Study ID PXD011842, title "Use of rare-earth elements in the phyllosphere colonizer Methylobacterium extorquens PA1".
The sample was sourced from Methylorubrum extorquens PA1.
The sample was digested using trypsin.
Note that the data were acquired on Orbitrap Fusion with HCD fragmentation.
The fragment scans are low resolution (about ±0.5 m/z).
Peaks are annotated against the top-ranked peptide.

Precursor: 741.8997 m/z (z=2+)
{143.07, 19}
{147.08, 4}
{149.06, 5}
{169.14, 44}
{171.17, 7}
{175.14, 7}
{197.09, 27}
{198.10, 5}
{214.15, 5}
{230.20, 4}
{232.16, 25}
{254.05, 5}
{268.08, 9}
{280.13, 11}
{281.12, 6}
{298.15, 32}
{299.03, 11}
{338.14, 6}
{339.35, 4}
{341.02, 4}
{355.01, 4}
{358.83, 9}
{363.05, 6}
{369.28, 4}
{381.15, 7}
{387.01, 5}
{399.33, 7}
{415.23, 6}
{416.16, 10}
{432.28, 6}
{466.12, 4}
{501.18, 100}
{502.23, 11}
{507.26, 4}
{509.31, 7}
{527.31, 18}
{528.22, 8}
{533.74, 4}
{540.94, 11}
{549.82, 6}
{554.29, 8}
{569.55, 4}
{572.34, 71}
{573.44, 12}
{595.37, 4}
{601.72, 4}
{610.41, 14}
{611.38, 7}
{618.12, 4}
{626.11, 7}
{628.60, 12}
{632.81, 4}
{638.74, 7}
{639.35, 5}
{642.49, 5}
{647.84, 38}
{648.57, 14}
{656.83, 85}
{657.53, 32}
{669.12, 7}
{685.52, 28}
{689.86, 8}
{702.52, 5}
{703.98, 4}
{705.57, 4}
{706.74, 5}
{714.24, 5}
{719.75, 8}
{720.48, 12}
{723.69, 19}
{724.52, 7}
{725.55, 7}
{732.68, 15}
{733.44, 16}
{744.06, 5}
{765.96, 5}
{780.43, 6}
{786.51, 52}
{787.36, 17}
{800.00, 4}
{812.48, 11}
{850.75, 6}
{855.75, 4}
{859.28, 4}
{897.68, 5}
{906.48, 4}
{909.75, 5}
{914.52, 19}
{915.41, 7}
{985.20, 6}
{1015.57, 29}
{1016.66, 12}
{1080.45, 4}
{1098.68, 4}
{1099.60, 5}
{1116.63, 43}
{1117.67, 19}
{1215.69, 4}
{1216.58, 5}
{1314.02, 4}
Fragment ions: a2 at 143.07, b2 at 171.17, y1 at 175.14, y2-H2O at 214.15, y2 at 232.16, b3 at 268.08, y5 at 501.18, y5 iso1 at 502.23, y6-H2O at 554.29, y6 at 572.34, y6 iso1 at 573.44, y13++ at 656.83, y7 at 685.52, b8-H2O at 780.43, y8 at 786.51, y8 iso1 at 787.36, y9 at 914.52, y9 iso1 at 915.41, y10 at 1015.57, y10 iso1 at 1016.66, y11-H2O at 1098.68, y11-NH3 at 1099.60, y11 at 1116.63, y11 iso1 at 1117.67, y12 at 1215.69
Best candidate: AVPVTTQTLAPGDGR
Conf.: 0.99
Modified residues: none | Formula: C63H107N19O22 | Mass error: +0.7 ppm | Intensity explained: 48% | Bonds covered: 11 of 14 | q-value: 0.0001 | Order not fixed by the main ion series: A1-V2, P11-D13